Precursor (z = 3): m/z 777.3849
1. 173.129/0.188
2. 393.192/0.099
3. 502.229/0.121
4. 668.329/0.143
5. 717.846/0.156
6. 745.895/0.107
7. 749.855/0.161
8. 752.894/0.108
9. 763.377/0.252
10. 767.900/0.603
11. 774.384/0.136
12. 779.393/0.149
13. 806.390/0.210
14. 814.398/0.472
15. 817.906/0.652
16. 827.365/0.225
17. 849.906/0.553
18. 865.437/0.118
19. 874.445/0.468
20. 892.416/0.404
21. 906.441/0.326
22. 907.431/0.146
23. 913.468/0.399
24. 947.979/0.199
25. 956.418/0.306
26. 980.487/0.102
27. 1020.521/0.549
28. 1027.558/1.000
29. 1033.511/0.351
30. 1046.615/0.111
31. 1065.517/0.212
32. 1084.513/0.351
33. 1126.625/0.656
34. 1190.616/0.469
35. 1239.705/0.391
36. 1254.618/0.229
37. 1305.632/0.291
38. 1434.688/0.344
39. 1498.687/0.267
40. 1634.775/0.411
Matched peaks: 393.192 = y3 +AM[+15.9949]R, 956.418 = y8, 1084.513 = y9 +K, 1254.618 = y11 +GI, 1498.687 = y13 +ED, 806.390 = y14++ +I, 849.906 = y15++ +S, 906.441 = y16++ +I, 1065.517 = y19++ +GNF, 763.377 = y7-CH4SO, 892.416 = y8-CH4SO, 1190.616 = y11-CH4SO, 1434.688 = y13-CH4SO, 817.906 = y15-CH4SO++, 874.445 = y16-CH4SO++, 1033.511 = y19-CH4SO++, 502.229 = b5-NH3, 173.129 = a2
Top hit: SLGNFISIEDGIKEFTADAM[+15.9949]R - 99%
Mods: oxidation on M20 | Formula: C101H160N26O35S | Calculated monoisotopic mass: 2329.1260 Da | Cleavages seen: 9 of 20 | Measured neutral mass: 2329.133 Da

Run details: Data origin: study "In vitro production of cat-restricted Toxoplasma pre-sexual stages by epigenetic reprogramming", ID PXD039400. Organisms in this study: Homo sapiens and Toxoplasma gondii RH. Sample conditions: strain: RH AP2XII-1 mAID / AP2XI-2 mAID; material: infected human foreskin fibroblast cells; genotype: AP2XII-1 and AP2XI-2 conditional double knockdown (auxin-inducible degron); treatment: indole-3-acetic acid (AP2 depletion); time: 48 h; medium: DMEM with 10% fetal bovine serum. Protease: trypsin. What were the spectra measured on? Q Exactive HF.